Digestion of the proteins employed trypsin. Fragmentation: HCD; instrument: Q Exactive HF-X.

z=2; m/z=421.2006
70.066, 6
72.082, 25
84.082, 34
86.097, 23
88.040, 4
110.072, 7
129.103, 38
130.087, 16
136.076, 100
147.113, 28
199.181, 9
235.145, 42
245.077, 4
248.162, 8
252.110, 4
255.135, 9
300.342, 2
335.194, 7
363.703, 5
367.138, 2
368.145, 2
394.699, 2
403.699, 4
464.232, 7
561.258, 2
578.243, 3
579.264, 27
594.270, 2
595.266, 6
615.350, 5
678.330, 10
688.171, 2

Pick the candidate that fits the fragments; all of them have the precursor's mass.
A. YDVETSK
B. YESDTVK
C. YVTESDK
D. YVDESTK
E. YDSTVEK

The peptide is YVDESTK (D). Matched b and y ions by option: 4 for A, 2 for B, 3 for C, 6 for D and 2 for E.

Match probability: 99%
Explained peaks:
Imm-Y: 136.076
a2: 235.145
y1-18: 129.103
Imm-K-17: 84.082
y1: 147.113
y5: 579.264
Imm-V: 72.082
y1-17: 130.087
y6: 678.330
y2: 248.162
y3: 335.194
y4: 464.232
int. DE: 245.077
Imm-D: 88.040
y5-18: 561.258